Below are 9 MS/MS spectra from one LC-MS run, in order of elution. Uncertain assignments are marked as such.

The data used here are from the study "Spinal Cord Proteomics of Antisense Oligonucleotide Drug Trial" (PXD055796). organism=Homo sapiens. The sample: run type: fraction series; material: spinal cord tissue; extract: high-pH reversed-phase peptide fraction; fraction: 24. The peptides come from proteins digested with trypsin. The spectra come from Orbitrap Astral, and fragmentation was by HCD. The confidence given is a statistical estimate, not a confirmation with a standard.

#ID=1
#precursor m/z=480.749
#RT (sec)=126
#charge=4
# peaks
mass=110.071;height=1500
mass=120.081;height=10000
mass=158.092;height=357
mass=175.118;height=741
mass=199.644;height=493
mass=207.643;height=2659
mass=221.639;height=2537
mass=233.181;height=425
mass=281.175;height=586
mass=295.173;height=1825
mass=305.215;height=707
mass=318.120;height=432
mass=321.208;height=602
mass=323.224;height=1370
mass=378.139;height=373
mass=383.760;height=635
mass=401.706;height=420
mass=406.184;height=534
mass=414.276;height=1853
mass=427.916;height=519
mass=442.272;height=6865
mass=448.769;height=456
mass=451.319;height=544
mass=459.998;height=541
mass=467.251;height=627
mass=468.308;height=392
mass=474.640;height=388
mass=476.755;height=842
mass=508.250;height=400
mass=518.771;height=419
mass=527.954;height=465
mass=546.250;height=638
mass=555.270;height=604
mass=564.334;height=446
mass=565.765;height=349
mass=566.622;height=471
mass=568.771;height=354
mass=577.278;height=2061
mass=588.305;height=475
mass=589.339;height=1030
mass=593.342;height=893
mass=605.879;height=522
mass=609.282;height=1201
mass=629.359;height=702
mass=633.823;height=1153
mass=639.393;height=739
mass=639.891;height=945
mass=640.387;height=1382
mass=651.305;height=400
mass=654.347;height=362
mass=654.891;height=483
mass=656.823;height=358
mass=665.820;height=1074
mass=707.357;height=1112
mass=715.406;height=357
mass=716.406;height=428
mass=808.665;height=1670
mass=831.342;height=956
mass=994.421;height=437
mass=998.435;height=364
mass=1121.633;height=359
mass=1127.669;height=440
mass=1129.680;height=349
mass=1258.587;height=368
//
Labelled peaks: none
Putative IDs: unassigned

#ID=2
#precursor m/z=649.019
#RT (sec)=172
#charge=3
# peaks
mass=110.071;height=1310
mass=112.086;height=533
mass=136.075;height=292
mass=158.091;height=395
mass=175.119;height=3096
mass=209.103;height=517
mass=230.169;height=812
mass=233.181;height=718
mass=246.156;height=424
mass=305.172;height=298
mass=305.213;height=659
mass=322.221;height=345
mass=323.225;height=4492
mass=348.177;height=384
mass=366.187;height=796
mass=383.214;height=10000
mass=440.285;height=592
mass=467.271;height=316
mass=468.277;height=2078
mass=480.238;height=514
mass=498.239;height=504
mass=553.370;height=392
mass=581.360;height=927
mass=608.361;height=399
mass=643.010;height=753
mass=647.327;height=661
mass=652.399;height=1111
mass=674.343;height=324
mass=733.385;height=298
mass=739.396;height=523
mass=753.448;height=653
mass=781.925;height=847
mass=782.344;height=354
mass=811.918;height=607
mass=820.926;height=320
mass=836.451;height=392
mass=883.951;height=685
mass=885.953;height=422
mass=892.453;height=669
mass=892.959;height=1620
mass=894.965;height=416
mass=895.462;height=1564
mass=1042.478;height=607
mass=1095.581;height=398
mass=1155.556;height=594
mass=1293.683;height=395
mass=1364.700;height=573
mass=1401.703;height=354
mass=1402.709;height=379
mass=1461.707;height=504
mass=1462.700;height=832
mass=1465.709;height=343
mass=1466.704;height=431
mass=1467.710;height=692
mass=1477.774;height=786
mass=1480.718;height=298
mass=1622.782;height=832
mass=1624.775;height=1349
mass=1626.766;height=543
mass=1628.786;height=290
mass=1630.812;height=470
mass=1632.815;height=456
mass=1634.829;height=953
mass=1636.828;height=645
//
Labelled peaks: y1 = 175.119, y2 = 246.156, y3 = 383.214, y4 = 480.238, y10^2 = 498.239, y14 = 1364.700, y15 = 1477.774, y15^2 = 739.396, b1 = 468.277, b2 = 581.360, b13^2 = 781.925, b15^2 = 885.953, y1-NH3 = 158.091, y3-NH3 = 366.187, y14-NH3^2 = 674.343, b6-NH3^2 = 467.271, a1 = 440.285, a2 = 553.370, precursor-H2O^3 = 643.010, internal HA = 209.103, imm(H) = 110.071, imm(R-NH3) = 112.086, imm(Y) = 136.075, whole tag = 305.213
Putative IDs: {"[TMTpro]-YLRAAAGGTRGSN[Ammonia-loss]HAR": 0.35}

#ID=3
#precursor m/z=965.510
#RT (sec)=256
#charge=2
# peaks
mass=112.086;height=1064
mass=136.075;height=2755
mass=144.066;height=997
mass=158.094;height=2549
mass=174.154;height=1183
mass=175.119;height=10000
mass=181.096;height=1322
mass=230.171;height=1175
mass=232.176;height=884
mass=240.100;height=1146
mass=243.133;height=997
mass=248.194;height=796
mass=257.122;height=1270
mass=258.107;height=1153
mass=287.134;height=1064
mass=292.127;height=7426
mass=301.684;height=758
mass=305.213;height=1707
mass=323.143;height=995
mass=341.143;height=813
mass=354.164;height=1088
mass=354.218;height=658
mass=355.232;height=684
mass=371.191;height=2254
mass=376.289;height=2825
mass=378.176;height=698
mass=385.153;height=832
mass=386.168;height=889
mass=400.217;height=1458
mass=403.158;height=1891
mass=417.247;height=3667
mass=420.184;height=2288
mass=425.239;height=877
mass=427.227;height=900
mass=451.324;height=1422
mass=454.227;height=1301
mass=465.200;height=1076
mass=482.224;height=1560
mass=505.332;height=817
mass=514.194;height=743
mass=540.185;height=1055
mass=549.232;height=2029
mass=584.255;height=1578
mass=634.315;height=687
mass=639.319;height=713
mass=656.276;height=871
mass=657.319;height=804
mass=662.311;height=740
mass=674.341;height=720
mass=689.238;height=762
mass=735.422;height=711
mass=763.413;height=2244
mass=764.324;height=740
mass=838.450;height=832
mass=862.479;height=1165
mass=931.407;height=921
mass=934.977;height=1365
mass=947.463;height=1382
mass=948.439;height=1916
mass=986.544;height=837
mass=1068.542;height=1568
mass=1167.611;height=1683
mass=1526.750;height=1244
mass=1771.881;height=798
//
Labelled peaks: y1 = 451.324, y4 = 838.450, y6 = 1068.542, y7 = 1167.611, y10 = 1526.750, b2 = 505.332, b4 = 763.413, b5 = 862.479, a1 = 376.289, a4 = 735.422
Putative IDs: {"[TMTpro]-VTEEVTEEEEK[TMTpro]": 0.80}

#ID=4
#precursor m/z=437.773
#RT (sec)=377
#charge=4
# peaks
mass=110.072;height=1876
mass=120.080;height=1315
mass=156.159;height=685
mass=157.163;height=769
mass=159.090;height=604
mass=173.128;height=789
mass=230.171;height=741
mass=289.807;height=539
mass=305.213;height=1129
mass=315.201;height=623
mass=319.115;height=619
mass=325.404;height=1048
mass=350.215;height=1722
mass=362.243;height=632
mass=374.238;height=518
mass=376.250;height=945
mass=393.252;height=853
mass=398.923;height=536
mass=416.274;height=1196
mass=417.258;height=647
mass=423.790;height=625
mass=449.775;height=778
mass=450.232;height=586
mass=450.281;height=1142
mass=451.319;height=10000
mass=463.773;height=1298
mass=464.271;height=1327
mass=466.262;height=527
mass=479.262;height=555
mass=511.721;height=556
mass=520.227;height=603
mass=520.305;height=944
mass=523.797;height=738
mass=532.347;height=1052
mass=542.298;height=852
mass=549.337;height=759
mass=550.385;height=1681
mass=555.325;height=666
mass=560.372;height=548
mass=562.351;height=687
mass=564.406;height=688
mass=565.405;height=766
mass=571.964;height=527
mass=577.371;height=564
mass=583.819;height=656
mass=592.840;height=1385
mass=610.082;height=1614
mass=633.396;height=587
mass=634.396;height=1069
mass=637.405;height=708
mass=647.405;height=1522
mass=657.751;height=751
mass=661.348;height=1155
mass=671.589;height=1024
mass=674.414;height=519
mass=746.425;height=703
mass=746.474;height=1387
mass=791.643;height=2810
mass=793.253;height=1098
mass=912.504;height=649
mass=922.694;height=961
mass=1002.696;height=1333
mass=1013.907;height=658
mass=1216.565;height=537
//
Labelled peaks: y1 = 451.319, y2 = 564.406, b3 = 562.351, b4^2 = 350.215, b6^2 = 463.773, b7^2 = 520.305, b8-NH3^2 = 555.325, b9-NH3^2 = 583.819, imm(H) = 110.072, whole tag = 305.213, b6^2 13C = 464.271, y2 13C = 565.405
Putative IDs: {"[TMTpro]-GVTHLNISGLK[TMTpro] via the M+1 peak": 0.99}
PTMs: a TMTpro tag on the N-terminus and a TMTpro tag on K11
Formula: C66[13C]14H137N17[15N]4O21
Backbone bonds with an ion: 6 of 10
Order not shown by the fragments: G1-T3, L5-N6, S8-G9

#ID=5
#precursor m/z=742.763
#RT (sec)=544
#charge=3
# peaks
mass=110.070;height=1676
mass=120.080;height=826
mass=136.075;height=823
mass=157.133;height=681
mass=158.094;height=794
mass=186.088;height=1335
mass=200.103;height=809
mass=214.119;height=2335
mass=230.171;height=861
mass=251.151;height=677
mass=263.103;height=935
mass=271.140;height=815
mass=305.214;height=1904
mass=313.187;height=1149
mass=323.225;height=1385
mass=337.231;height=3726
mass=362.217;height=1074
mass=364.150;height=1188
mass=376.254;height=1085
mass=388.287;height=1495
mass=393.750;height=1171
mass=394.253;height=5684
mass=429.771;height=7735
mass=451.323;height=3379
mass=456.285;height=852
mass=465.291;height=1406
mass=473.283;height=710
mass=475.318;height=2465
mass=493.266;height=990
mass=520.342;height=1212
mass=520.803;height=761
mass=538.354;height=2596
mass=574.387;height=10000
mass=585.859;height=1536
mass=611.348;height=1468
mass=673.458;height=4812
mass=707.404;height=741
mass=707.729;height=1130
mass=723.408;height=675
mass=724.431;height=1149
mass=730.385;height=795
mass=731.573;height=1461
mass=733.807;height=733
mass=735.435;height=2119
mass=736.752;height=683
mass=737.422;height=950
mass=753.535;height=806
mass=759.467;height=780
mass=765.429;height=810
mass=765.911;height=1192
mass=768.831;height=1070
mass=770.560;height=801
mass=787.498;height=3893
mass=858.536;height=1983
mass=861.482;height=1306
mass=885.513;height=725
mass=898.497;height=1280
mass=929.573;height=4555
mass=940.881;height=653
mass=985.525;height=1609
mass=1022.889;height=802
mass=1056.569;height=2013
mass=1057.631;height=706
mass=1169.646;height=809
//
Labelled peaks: y1 = 451.323, y2 = 538.354, y4 = 735.435, y5 = 898.497, y6 = 985.525, y6^2 = 493.266, y7 = 1056.569, y8 = 1169.646, b1 = 376.254, b2 = 475.318, b3 = 574.387, b4 = 673.458, b5 = 787.498, b6 = 858.536, b7 = 929.573, b8 = 1057.631, y2-H2O = 520.342, precursor-H2O^3 = 736.752, internal NA-CO = 158.094, internal NA = 186.088, internal AQ = 200.103, internal VN = 214.119, internal AAQ = 271.140, internal VVN = 313.187, imm(Y) = 136.075, whole tag = 305.214
Putative IDs: {"[TMTpro]-AVVVNAAQLASYS[Dehydrated]QSK[TMTpro]": 0.55, "[TMTpro]-AVVVNAAQLASYSQS[Dehydrated]K[TMTpro]": 0.30}
Positional isomers that this scan does not fully resolve.

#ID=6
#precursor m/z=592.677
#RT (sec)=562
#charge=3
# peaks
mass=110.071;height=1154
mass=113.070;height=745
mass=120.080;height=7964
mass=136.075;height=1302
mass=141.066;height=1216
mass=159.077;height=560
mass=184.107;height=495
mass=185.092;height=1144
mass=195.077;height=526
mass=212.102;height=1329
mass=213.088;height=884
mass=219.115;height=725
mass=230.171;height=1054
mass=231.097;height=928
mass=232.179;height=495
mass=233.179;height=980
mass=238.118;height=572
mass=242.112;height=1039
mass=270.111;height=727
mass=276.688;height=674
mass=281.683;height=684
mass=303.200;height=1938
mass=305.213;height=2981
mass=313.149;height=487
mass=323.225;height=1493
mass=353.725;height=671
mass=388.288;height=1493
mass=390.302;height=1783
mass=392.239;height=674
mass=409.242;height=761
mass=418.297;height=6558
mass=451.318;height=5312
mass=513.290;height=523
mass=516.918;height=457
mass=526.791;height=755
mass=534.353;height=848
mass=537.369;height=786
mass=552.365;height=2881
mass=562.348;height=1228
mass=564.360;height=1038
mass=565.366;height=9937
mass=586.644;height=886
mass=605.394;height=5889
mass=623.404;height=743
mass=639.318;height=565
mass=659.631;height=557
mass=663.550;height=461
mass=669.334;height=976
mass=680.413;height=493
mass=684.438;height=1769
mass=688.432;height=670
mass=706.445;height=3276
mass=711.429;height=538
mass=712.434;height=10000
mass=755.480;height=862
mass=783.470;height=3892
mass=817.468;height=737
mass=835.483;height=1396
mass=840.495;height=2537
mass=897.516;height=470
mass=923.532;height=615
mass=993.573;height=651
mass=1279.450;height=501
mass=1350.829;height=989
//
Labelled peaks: none
Putative IDs: no peptide assigned

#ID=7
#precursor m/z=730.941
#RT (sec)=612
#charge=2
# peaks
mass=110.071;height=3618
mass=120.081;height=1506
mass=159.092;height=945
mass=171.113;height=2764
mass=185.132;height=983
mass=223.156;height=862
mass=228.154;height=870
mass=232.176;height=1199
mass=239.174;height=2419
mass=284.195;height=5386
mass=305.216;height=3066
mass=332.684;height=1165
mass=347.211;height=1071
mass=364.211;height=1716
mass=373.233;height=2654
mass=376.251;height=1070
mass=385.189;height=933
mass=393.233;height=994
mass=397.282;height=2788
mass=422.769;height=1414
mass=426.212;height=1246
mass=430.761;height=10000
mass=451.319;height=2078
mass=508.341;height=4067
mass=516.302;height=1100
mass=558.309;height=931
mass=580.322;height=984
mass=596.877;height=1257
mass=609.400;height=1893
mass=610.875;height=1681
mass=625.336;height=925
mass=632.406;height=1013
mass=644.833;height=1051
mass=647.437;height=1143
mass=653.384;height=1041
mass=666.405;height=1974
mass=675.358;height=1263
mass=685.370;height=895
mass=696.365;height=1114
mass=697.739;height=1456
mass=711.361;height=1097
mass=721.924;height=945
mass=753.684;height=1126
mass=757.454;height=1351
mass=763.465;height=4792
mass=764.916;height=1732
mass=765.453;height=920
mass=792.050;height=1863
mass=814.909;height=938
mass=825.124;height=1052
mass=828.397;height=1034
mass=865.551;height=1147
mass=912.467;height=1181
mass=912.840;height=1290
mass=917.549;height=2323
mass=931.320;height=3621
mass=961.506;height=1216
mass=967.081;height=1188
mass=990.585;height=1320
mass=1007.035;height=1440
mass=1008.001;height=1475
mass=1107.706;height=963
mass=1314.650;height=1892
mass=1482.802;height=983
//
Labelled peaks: y1 = 451.319, y2 = 508.341, y3 = 609.400, y4 = 666.405, y5 = 763.465, y6^2 = 430.761, y7 = 917.549, b2 = 171.113, b3 = 284.195, b4 = 397.282, precursor-H2O^2 = 721.924, imm(F) = 120.081, whole tag = 305.216
Putative IDs: {"GILLFGPPGTGK[TMTpro]": 0.99}
PTMs: a TMTpro tag on K12
Formula: C63[13C]7H114N14[15N]2O17
Backbone bonds with an ion: 10 of 11
Order not shown by the fragments: G1-I2

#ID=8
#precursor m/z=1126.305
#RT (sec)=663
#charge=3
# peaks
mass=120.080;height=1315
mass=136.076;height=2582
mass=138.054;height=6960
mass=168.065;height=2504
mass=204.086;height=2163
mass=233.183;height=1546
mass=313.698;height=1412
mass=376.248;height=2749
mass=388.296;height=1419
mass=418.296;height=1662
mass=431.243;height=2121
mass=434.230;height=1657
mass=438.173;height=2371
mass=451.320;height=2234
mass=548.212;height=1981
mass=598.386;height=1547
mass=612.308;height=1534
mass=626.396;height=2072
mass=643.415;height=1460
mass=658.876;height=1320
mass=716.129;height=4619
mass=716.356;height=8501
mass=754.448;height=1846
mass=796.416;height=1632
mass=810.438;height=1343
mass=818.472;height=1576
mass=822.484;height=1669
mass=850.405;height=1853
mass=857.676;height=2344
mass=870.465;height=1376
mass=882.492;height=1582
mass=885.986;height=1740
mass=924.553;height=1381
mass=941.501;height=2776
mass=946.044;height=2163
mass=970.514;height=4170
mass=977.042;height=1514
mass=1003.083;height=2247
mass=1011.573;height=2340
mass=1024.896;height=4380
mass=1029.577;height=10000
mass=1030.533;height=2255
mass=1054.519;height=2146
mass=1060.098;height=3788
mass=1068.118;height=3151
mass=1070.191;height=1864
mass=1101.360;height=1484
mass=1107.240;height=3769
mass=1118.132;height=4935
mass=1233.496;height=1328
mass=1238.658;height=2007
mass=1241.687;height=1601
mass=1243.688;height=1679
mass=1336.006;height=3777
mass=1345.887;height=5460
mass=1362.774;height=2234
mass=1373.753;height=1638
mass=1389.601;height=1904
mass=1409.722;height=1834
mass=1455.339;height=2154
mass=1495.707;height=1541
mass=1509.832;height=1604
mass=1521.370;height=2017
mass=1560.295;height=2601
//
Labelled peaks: y1 = 451.320, y2 = 598.386, y4 = 818.472, y6 = 1029.577, y8 = 1243.688, y13^2 = 1060.098, b1 = 376.248, b3 = 626.396, b3^2 = 313.698, b4 = 754.448, b12^2 = 1003.083, b14^2 = 1118.132, b8-NH3 = 1241.687, imm(F) = 120.080, imm(Y) = 136.076
Putative IDs: {"[TMTpro]-AIHQLYLDSNK[TMTpro]IETIPNGYFK[TMTpro]": 0.99}
PTMs: a TMTpro tag on the N-terminus, a TMTpro tag on K11 and a TMTpro tag on K21
Formula: C138[13C]21H249N31[15N]6O42
Backbone bonds with an ion: 11 of 20
Cleavage: one end was not made by the enzyme
Order not shown by the fragments: I2-H3, L5-D8, S9-I12, P16-N17, G18-Y19

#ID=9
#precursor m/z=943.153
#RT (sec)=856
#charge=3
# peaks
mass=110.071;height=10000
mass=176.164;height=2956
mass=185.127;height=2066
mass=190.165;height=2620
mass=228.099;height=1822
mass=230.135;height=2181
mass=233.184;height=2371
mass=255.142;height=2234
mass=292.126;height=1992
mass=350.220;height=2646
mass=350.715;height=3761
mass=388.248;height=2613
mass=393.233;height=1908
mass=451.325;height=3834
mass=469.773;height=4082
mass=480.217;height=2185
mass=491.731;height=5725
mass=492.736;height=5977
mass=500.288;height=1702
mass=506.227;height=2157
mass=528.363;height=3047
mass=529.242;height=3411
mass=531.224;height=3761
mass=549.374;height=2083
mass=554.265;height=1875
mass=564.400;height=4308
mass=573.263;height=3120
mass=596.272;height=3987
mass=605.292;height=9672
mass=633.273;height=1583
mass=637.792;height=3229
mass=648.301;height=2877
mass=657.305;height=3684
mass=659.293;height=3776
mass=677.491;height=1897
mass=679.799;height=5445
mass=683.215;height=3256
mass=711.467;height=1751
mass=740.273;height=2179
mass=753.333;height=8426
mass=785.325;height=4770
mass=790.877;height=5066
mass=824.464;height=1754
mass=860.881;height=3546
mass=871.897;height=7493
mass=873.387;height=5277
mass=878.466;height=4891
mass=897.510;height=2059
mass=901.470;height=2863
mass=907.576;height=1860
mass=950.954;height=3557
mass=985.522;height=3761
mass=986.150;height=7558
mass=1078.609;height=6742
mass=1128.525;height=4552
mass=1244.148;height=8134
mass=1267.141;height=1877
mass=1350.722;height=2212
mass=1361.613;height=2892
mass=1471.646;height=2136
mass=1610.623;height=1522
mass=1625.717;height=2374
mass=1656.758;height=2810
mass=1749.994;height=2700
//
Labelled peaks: y1 = 451.325, y2 = 564.400, y3 = 677.491, y5 = 907.576, b4 = 873.387, b8^2 = 679.799, b9^2 = 753.333, imm(H) = 110.071
Putative IDs: {"[TMTpro]-M[Oxidation]C[Carbamidomethyl]NFHYQGFVDSITELLK[TMTpro] via the M+1 peak": 0.85}
PTMs: a TMTpro tag on the N-terminus, oxidation on M1, carbamidomethylation on C2 and a TMTpro tag on K18
Formula: C115[13C]14H198N26[15N]4O36S2
Backbone bonds with an ion: 7 of 17
Order not shown by the fragments: M1-F4, H5-G8, V10-I13, T14-E15